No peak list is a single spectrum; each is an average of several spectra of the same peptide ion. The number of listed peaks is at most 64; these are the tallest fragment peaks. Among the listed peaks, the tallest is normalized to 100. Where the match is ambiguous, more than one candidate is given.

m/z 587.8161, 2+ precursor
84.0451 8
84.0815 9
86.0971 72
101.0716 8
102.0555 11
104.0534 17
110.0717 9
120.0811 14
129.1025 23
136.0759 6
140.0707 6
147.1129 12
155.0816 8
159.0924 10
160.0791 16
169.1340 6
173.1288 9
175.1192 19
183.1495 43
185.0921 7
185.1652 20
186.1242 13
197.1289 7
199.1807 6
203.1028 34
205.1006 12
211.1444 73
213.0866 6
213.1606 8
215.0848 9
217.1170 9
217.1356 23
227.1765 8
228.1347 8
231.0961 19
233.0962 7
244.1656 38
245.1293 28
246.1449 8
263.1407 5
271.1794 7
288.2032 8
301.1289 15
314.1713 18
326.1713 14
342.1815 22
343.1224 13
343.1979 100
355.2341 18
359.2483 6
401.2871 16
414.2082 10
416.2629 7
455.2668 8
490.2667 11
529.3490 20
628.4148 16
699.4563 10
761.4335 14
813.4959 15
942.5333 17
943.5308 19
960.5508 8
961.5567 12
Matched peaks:
175.1192  y1
288.2032  y2
416.2629  y3
529.3490  y4
628.4148  y5
699.4563  y6
813.4959  y7
942.5333  y8
233.0962  b2
271.1794  y2-NH3
215.0848  b2-H2O
205.1006  a2
355.2341  internal LQL
84.0451  imm. E-H2O
86.0971  imm. L/I
101.0716  imm. Q
102.0555  imm. E
104.0534  imm. M
943.5308  y8 M+1
Suggested sequence: MTENAVLQLR
Probability: 0.99
Modified residues: none | Molecular formula: C49H87N15O16S | Protein's organism: Escherichia coli

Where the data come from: Organism(s): Escherichia coli. Frag. method: HCD.